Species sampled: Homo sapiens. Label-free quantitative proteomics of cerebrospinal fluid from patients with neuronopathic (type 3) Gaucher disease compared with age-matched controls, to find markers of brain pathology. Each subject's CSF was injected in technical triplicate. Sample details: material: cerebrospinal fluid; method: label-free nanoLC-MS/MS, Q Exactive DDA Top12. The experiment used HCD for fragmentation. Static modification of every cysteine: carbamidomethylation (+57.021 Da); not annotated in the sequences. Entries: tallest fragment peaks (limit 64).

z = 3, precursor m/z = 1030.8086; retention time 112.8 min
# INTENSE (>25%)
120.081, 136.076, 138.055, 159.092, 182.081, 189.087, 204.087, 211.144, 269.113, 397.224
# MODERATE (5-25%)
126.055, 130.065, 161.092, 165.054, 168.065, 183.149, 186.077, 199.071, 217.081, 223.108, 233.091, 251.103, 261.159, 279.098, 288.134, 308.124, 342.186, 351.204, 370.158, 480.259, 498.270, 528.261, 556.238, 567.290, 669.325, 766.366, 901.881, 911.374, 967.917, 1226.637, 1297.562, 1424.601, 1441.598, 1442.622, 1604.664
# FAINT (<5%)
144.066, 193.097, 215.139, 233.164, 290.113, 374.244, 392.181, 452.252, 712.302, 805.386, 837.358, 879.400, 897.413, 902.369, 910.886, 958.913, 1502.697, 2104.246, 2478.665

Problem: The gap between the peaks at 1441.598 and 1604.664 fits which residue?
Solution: The two peaks differ by 163.066; this matches tyrosine (Y), residue mass 163.063.

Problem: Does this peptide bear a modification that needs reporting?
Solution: No modifications to list.

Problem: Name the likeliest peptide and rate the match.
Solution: YDILYHTDFESGYSEIFLMPLWTSY
Estimated confidence: 99%

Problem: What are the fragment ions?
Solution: y1 at 182.08 | y2 at 269.11 | y3 at 370.16 | y4 at 556.24 | y5 at 669.33 | y6 at 766.37 | y7 at 897.41 | b2 at 279.10 | b3 at 392.18 | b6 at 805.39 | b10 at 1297.56 | b12 at 1441.60 | b13 at 1604.66 | b15(2+) at 910.89 | y7-H2O at 879.40 | b12-H2O(2+) at 712.30 | b14-H2O(2+) at 837.36 | b15-H2O(2+) at 901.88 | a2 at 251.10 | int TS-CO at 161.09 | int PL-CO at 183.15 | int TS at 189.09 | int TD-H2O at 199.07 | int PL at 211.14 | int TD at 217.08 | int IF-CO at 233.16 | int IF at 261.16 | int WT at 288.13 | int SGY-H2O at 290.11 | int SGY at 308.12 | int LMP at 342.19 | int IFL at 374.24 | int PLW at 397.22 | int PLWT at 498.27 | int MPLW at 528.26 | F immonium at 120.08 | Y immonium at 136.08 | W immonium at 159.09